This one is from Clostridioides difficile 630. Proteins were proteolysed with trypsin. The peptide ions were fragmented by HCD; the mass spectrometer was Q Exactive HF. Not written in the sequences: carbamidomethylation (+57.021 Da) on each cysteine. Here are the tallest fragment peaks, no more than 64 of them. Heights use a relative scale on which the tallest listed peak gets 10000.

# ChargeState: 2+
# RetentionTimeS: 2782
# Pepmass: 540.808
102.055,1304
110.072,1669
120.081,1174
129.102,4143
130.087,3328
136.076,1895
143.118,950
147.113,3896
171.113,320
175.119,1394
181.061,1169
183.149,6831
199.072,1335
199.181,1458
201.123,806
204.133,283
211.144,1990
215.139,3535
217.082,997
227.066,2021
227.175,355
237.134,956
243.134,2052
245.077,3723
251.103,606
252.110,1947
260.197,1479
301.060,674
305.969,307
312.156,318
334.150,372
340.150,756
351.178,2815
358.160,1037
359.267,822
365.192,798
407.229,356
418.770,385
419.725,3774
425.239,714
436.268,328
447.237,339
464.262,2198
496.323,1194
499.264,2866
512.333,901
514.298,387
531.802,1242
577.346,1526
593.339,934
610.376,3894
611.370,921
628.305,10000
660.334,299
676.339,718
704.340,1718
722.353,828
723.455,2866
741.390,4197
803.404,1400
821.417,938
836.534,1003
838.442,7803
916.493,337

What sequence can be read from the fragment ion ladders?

The precursor's neutral mass is 1079.601 Da, given m/z 540.808 and charge 2+.

From a start of water plus a proton (19.018), the y ions read from the C-terminal end:
y1 147.113: +128.095 = K
y2 260.197: +113.084 = L/I
y3 359.267: +99.070 = V
y4 496.323: +137.056 = H
y5 610.376: +114.053 = N
y6 723.455: +113.079 = L/I
y7 836.534: +113.079 = L/I
Gap between the last y ion and the whole peptide (MH+): 244.07 = perhaps D + E, or M(+15.99) + P (order unknown)

b series | from N-terminus | start H+ (1.007):
b2 245.077: +244.070 = perhaps D + E, or M(+15.99) + P (order unknown)
b3 358.160: +113.083 = L/I
b ion 722.353: +364.193 = an open gap
b ion 821.417: +99.064 = V
Step from the final b ion to the whole peptide (MH+ - H2O): 241.18 = perhaps K + L/I (order unknown)

The steps fix {244.070}LLNHVLK, where a mass stands for residues that they leave open. I and L are not distinguished.

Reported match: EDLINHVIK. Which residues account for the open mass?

244.070 Da is ED, whose residues add up to 244.070.
Calculated mass 1079.598 Da; observed 1079.601 Da.

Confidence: 99%
Peak identities: a1 = 102.055; immonium H = 110.072; y1-H2O = 129.102; y1-NH3 = 130.087; y1 = 147.113; a2 = 217.082; b2-H2O = 227.066; b2 = 245.077; y2 = 260.197; b3-H2O = 340.150; internal NHV = 351.178; b3 = 358.160; y3 = 359.267; internal INH = 365.192; y7 2+ = 418.770; internal INHV = 464.262; y4 = 496.323; parent-H2O 2+ = 531.802; y5-NH3 = 593.339; y5 = 610.376; b6-H2O = 704.340; b6 = 722.353; y6 = 723.455; b7-H2O = 803.404; b7 = 821.417; y7 = 836.534; b8-H2O = 916.493